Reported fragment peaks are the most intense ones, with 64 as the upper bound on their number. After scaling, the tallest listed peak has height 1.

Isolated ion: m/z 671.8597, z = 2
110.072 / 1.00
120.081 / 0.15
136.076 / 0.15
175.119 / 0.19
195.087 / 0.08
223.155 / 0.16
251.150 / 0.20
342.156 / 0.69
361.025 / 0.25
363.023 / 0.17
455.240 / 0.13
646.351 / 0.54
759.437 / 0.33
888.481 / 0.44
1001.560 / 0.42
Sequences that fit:
1) FGHLEIPSTVSR - 90%
Theoretical neutral mass: 1341.7041 Da
Precursor mass error: +0.6 ppm
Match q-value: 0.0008
From protein: Lactoperoxidase (Lpo, A0ABK0KX43)
Taxon: Rattus norvegicus
Observed mass: 1341.705 Da
Fragment assignments:
* 110.072 = imm(H)
* 120.081 = imm(F)
* 175.119 = y(1)
* 195.087 = int. GH
* 223.155 = int. HL-CO
* 251.150 = int. HL
* 342.156 = b(3)
* 455.240 = b(4)
* 646.351 = y(6)
* 759.437 = y(7)
* 888.481 = y(8)
* 1001.560 = y(9)

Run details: The sample originates from Rattus norvegicus. Sample details: method: nanoLC-MS/MS, data-dependent acquisition, label-free. Proteolytic enzyme: trypsin.